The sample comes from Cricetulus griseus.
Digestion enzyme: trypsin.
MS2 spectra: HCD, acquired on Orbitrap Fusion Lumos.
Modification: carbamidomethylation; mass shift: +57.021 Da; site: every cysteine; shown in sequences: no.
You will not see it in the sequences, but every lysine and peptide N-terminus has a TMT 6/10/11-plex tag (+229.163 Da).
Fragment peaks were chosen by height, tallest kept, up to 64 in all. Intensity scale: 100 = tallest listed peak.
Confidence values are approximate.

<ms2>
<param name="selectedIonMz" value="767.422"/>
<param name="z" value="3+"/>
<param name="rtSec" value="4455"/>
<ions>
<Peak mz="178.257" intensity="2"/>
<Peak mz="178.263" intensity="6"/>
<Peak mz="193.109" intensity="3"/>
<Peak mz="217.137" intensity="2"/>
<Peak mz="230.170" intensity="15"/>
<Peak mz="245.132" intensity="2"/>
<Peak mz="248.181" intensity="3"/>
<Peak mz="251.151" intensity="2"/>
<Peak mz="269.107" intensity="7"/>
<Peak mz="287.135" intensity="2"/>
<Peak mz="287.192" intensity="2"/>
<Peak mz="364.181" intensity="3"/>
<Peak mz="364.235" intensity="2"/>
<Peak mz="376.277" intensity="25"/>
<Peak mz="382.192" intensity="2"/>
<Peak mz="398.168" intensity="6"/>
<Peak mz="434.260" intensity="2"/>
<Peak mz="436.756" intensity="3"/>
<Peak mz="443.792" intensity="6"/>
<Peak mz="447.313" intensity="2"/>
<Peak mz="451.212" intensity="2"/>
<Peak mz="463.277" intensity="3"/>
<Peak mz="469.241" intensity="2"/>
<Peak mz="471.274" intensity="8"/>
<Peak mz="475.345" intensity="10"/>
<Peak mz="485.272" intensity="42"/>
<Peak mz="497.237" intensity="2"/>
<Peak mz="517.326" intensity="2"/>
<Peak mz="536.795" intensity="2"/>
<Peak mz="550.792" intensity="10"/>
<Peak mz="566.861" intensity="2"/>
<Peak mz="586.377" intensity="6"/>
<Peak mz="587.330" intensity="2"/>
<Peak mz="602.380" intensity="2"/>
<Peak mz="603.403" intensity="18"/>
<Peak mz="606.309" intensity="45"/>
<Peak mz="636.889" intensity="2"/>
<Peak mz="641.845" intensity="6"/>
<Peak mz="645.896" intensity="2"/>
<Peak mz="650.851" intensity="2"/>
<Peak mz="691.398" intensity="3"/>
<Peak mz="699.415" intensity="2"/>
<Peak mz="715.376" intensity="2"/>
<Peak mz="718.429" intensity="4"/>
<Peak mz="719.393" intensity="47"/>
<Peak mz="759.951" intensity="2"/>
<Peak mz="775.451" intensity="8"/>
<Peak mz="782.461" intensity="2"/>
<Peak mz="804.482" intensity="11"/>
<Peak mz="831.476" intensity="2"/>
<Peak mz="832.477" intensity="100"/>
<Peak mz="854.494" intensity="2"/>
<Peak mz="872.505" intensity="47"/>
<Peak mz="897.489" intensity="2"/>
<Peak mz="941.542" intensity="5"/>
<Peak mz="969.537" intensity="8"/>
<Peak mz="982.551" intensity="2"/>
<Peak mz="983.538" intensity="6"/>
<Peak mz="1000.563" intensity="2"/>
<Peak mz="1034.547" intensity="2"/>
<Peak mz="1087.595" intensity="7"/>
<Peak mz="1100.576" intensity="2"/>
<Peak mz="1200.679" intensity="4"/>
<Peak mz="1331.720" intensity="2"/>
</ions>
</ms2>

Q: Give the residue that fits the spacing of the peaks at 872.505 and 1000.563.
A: Gap 128.058: glutamine (Q), residue mass 128.059.

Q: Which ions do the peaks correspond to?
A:
376.277,y1
475.345,y2
603.403,y3
718.429,y4
775.451,y5
872.505,y6
436.756,y6²⁺
1000.563,y7
1087.595,y8
1200.679,y9
1331.720,y10
287.192,b1
434.260,b2
606.309,b4
719.393,b5
832.477,b6
969.537,b7
485.272,b7²⁺
1100.576,b8
550.792,b8²⁺
650.851,b10²⁺
586.377,y3-NH3
854.494,y6-H2O
982.551,y7-H2O
983.538,y7-NH3
641.845,b10-H2O²⁺
691.398,a5
804.482,a6
941.542,a7
217.137,int ML-CO
245.132,int ML
251.151,int LH
269.107,int HM
364.235,int LLH
382.192,int LHM
398.168,int QPGD
497.237,int PGDQV
230.170,tag ion

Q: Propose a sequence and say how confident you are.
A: {"GFGDLLHMLSQPGDQVK": 0.99}

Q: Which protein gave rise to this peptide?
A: Serine protease inhibitor A3N (LOC100763955, A0A3L7HN55), residues 116 to 132.